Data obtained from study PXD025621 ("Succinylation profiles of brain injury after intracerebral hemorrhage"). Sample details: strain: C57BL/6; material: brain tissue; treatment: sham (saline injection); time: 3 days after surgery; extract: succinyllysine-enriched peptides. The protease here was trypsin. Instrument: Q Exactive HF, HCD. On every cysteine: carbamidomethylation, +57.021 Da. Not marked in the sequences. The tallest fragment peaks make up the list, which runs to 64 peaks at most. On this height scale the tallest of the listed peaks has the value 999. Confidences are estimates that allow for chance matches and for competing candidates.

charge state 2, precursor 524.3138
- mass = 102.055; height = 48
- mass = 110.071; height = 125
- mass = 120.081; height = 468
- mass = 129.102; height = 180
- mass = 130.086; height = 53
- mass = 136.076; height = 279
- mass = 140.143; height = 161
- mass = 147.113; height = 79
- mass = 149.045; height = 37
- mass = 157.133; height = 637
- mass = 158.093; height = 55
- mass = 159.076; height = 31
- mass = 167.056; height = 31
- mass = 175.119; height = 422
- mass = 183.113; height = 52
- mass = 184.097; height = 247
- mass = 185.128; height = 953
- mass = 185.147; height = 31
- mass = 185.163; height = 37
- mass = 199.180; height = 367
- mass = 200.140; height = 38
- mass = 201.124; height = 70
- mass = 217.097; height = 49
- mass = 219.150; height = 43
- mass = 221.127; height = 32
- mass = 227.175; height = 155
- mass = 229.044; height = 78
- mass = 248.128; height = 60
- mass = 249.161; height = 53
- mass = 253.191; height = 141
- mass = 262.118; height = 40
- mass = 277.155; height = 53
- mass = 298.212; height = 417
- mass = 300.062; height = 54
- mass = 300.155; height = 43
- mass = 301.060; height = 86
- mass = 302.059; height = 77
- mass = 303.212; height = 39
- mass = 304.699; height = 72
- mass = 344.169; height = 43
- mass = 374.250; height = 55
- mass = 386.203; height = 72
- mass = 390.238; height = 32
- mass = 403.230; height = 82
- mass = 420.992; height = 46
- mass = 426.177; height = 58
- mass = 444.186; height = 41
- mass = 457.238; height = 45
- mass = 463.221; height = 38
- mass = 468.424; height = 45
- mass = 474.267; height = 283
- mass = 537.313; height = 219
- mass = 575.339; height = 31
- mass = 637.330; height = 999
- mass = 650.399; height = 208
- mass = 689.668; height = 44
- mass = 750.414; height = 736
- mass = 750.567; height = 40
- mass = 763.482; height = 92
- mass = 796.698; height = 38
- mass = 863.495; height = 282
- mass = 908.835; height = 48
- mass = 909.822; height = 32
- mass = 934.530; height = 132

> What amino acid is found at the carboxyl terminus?
R (arginine).

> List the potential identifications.
LAILYAK(+100.02)R
Confidence: 0.99
Next best: nothing close

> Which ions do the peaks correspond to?
637.330 (y4) | 185.128 (b2) | 750.414 (y5) | 157.133 (a2) | 175.119 (y1) | 298.212 (b3) | 199.180 (int. IL-CO) | 474.267 (y3) | 863.495 (y6) | 136.076 (Y immonium) | 227.175 (int. IL) | 934.530 (y7) | 403.230 (y2) | 386.203 (y2-NH3) | 158.093 (y1-NH3) | 249.161 (int. LY-CO) | 277.155 (int. LY) | 457.238 (y3-NH3) | 300.155 (int. AK(+100.02)) | 463.221 (int. YAK(+100.02)) | 390.238 (int. ILY)